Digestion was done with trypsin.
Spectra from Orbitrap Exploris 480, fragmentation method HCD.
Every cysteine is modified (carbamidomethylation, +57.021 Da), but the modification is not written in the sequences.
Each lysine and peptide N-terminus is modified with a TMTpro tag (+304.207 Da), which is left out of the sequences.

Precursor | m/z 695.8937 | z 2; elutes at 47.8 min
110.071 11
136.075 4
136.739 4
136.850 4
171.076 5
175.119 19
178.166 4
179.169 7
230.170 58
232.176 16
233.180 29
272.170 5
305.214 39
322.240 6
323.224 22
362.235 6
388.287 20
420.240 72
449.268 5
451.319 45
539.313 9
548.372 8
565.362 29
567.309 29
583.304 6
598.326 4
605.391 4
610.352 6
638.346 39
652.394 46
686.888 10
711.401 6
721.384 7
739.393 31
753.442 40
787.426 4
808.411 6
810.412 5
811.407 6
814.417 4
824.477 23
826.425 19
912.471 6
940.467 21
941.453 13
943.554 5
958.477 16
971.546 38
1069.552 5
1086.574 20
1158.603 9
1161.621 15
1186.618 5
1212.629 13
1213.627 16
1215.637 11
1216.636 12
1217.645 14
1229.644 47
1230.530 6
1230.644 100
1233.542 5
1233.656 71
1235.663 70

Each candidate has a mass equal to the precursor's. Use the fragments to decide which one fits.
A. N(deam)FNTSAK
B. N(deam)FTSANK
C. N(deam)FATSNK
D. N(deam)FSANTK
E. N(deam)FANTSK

C fits best.

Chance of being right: 99%
Assigned peaks:
305.21	cleaved tag
420.24	b1
451.32	y1
539.31	a2
565.36	y2
567.31	b2
610.35	a3
638.35	b3
652.39	y3
686.89	parent-H2O++
711.40	a4
721.38	b4-H2O
739.39	b4
753.44	y4
808.41	b5-H2O
824.48	y5
826.43	b5
912.47	a6
940.47	b6
971.55	y6